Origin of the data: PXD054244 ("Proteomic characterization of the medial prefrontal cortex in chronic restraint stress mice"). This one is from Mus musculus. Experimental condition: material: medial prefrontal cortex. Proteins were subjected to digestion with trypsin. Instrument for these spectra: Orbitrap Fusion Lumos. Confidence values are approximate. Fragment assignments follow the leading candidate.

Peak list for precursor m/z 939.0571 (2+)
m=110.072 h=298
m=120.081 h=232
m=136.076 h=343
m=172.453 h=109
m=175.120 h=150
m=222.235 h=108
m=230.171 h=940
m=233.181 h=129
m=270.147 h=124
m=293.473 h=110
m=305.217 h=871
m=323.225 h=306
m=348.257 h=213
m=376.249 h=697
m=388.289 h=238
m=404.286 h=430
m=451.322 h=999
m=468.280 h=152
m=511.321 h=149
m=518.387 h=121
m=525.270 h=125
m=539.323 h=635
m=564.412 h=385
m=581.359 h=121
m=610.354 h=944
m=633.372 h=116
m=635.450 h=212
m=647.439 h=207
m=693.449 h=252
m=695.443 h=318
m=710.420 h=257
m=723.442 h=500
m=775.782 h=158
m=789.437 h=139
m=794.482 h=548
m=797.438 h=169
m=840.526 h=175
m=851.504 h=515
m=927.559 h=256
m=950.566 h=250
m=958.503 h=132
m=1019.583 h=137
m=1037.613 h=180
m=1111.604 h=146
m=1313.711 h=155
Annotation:
y1+ +K(tmtpro)	451.322
y2+ +I	564.412
y3+ +E	693.449
y4+ +F	840.526
y5+ +S	927.559
b1+ +(tmtpro)-A	376.249
b2+ +Y	539.323
b3+ +A	610.354
b4+ +L	723.442
b5+ +A	794.482
b6+ +G	851.504
b7+ +V	950.566
b8+ +S	1037.613
b10+ +FE	1313.711
b8-H2O+	1019.583
a1+	348.257
a2+	511.321
a4+	695.443
imm. F	120.081
imm. Y	136.076
cleaved tag	305.217
What it could be:
  (tmtpro)-AYALAGVSFEIK(tmtpro) (very strong)
Calculated mass: 1876.0955 Da
Share of listed intensity explained: 64%
Backbone bonds with an ion: 11 of 11
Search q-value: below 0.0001
Order not shown by the fragments: none